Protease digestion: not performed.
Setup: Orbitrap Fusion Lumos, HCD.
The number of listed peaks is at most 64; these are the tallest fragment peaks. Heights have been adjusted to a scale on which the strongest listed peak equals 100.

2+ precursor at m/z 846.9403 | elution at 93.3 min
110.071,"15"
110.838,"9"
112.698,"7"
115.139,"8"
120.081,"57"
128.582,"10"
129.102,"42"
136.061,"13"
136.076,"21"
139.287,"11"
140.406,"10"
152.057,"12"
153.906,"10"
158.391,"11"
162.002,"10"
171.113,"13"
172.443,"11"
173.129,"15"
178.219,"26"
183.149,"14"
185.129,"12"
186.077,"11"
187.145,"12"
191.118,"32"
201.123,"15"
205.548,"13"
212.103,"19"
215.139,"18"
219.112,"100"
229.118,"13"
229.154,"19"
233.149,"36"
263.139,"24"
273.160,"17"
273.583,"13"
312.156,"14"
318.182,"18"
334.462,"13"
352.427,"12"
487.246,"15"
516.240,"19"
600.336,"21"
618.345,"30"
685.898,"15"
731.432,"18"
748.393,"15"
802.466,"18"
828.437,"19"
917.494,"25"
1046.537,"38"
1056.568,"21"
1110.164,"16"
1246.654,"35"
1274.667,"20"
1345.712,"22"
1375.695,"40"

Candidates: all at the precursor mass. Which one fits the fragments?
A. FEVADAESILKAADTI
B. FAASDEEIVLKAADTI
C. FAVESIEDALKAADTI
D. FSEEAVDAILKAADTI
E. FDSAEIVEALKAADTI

Selected: C, FAVESIEDALKAADTI. b and y ions with a match: 6 for A, 6 for B, 12 for C, 5 for D and 6 for E.

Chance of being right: 99%
Ion assignments: 233.149 [y2] | 618.345 [y6] | 731.432 [y7] | 802.466 [y8] | 917.494 [y9] | 1046.537 [y10] | 1246.654 [y12] | 1375.695 [y13] | 219.112 [b2] | 318.182 [b3] | 1274.667 [b12] | 1345.712 [b13] | 215.139 [y2-H2O] | 600.336 [y6-H2O] | 516.240 [b5-H2O] | 191.118 [a2] | 171.113 [internal-AV] | 173.129 [internal-SI-CO] | 185.129 [internal-AL] | 201.123 [internal-SI] | 229.118 [internal-VE] | 120.081 [Imm-F]